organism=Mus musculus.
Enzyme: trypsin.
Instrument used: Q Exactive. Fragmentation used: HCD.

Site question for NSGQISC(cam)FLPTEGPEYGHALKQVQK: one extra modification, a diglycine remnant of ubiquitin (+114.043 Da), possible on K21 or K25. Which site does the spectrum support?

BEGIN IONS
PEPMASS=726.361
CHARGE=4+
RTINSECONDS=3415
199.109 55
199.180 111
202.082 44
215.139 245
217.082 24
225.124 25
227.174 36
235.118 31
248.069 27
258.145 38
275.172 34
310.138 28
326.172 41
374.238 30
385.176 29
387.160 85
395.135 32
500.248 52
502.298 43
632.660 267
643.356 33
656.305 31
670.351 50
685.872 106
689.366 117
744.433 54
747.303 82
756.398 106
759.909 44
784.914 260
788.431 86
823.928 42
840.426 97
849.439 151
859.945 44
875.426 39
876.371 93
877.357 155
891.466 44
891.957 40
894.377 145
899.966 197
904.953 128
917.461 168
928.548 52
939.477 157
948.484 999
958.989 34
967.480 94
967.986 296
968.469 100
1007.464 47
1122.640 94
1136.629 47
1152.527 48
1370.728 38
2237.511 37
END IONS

Fits K21, not K25: y2 at 275.172, y3 at 374.238 and y4 at 502.298. NSGQISC(cam)FLPTEGPEYGHALK(gg)QVQK, with K21 as the site.

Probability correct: 99%
Peak annotations:
y2 275.172
y3 374.238
y4 502.298
y5 744.433
y7 928.548
y9 1122.640
y10++ 643.356
y12++ 756.398
y13++ 784.914
y14++ 849.439
y15++ 899.966
y16++ 948.484
y16+++ 632.660
y17+++ 670.351
b2 202.082
b4 387.160
b5 500.248
b7 747.303
b8 894.377
b9 1007.464
y2-NH3 258.145
y14-H2O++ 840.426
y16-H2O++ 939.477
b8-H2O 876.371
b8-NH3 877.357
int PT 199.109
int SC(cam) 248.069
int SC(cam)F 395.135